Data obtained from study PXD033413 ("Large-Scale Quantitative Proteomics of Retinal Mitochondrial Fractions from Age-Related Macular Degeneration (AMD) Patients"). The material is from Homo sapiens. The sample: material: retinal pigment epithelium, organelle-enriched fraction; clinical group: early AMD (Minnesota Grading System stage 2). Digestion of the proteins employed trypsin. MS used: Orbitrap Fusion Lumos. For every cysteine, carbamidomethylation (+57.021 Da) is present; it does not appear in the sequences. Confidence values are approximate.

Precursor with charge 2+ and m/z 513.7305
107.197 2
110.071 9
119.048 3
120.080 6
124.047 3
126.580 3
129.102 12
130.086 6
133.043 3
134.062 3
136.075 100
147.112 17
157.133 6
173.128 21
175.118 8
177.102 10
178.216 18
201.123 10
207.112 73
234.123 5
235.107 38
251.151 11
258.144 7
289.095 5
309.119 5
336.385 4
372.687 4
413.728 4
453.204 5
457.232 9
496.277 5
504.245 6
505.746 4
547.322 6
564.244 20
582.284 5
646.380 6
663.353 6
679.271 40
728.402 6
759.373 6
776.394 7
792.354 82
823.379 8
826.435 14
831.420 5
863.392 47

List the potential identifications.
YALDCQEK (secure, 99%)

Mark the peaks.
y(1)-H2O	129.102
y(1)-NH3	130.086
Imm-C(cam)	133.043
Imm-Y	136.075
y(1)	147.112
a(2)	207.112
b(2)	235.107
y(2)-H2O	258.144
internal-CQ	289.095
y(4)	564.244
y(5)	679.271
y(6)	792.354
y(7)	863.392

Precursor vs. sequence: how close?
The theoretical m/z is 513.7317, which gives an error of -2.3 ppm.

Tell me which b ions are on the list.
b2.

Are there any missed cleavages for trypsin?
None were missed.